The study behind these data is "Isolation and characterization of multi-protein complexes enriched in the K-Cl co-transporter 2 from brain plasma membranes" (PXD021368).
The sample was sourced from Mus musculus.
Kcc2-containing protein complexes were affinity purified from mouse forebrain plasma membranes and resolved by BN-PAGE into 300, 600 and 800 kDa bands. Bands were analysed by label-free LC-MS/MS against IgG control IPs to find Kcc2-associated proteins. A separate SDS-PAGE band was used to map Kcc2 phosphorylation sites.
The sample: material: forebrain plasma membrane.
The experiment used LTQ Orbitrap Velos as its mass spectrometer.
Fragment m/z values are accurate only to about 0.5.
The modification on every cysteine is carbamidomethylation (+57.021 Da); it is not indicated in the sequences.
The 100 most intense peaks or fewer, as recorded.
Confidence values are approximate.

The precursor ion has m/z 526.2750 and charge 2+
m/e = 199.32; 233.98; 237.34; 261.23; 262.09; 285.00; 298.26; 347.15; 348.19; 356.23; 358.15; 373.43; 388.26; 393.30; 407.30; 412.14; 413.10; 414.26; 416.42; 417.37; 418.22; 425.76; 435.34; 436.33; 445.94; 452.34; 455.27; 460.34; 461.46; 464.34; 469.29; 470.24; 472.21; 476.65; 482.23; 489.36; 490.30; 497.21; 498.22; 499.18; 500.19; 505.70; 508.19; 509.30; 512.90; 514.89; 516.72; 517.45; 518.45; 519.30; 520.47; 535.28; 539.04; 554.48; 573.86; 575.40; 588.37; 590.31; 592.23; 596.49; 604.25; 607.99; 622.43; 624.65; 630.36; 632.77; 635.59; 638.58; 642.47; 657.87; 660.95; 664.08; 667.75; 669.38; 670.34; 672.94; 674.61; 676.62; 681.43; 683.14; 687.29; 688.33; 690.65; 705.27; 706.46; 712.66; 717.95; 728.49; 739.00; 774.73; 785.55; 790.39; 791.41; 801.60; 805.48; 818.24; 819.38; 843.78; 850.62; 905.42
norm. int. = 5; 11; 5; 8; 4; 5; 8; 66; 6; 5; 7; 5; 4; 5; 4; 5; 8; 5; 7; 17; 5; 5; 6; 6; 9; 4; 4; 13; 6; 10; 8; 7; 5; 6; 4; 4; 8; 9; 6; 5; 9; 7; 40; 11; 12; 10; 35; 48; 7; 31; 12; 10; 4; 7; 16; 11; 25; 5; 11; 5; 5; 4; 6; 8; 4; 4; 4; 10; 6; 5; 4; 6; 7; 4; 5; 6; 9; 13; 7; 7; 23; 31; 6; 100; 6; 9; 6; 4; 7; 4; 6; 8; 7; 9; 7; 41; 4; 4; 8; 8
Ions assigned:
  233.98 y2 +SK
  347.15 y3 +L
  460.34 y4 +L
  575.40 y5 +D
  592.23 b5
  705.27 b6 +L
  818.24 b7 +L
  905.42 b8 +S
  687.29 b6-H2O
  790.39 a7
  517.45 precursor-H2O²⁺
  706.46 b6 13C
  819.38 b7 13C
Best match: ESIM[+15.9949]DLLSK
Posterior probability: 75%